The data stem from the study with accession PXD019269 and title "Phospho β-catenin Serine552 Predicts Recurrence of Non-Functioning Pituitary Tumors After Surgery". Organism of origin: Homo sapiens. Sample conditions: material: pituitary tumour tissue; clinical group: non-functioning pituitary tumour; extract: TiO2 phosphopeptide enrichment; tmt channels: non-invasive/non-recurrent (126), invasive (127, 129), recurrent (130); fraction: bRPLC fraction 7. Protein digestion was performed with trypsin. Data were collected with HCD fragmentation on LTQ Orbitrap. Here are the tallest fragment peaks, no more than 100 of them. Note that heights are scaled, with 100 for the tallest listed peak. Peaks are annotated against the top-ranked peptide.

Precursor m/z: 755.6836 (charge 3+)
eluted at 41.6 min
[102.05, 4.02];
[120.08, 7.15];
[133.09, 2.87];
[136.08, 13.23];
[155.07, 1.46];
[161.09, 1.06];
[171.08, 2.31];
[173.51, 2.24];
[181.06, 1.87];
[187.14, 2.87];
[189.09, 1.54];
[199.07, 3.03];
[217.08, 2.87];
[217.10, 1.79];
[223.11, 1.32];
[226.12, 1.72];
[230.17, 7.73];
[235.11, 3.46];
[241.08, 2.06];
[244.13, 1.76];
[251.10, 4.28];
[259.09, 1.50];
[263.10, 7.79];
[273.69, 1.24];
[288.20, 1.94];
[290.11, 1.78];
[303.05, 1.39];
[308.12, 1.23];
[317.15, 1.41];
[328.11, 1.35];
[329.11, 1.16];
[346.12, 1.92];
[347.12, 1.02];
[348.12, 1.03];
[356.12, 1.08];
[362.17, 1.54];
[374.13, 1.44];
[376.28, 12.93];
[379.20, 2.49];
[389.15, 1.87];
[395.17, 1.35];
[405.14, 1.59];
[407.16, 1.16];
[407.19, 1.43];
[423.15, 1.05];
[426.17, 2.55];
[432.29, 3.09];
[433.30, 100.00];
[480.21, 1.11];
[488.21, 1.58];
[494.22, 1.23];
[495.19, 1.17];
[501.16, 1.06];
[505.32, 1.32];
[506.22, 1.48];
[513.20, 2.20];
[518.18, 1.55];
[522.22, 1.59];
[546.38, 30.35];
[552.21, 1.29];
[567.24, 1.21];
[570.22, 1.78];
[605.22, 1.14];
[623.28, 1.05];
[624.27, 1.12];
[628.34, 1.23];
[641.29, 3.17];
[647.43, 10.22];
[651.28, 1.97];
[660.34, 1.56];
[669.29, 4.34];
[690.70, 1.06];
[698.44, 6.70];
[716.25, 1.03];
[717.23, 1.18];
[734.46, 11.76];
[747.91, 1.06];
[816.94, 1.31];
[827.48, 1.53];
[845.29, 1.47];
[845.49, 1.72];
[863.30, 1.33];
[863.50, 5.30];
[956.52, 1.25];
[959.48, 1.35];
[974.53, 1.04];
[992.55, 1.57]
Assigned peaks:
  376.28 y1 +K[TMT6plex]
  433.30 y2 +G
  546.38 y3 +L
  273.69 y3^2
  647.43 y4 +T
  734.46 y5 +S
  863.50 y6 +E
  992.55 y7 +E
  263.10 b2 +FD
  426.17 b3 +Y
  513.20 b4 +S
  570.22 b5 +G
  669.29 b6 +V
  845.49 y6-H2O
  974.53 y7-H2O
  495.19 b4-H2O
  552.21 b5-H2O
  651.28 b6-H2O
  235.11 a2
  641.29 a6
  161.09 internal ST-CO
  171.08 internal ST-H2O
  189.09 internal ST
  199.07 internal SE-H2O
  217.08 internal SE
  223.11 internal YS-CO
  226.12 internal SGV-H2O
  241.08 internal EE-H2O
  244.13 internal SGV
  251.10 internal YS
  259.09 internal EE
  290.11 internal YSG-H2O
  308.12 internal YSG
  328.11 internal SEE-H2O
  346.12 internal SEE
  347.12 internal GSSD
  374.13 internal SDGN
  407.19 internal YSGV
  423.15 internal DYSG
  102.05 E immonium
  120.08 F immonium
  136.08 Y immonium
  230.17 intact tag
ID: FDYSGVGSSDGNSEESTLGK[TMT6plex]
P(correct): 99%
Calculated monoisotopic mass: 2264.0284 Da
Bonds covered: 12 of 19
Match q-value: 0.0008
From protein: Palmitoyl-protein thioesterase ABHD10, mitochondrial (ABHD10, Q9NUJ1)
Position in protein: 110-129
Taxon: Homo sapiens
Precursor neutral mass: 2264.029 Da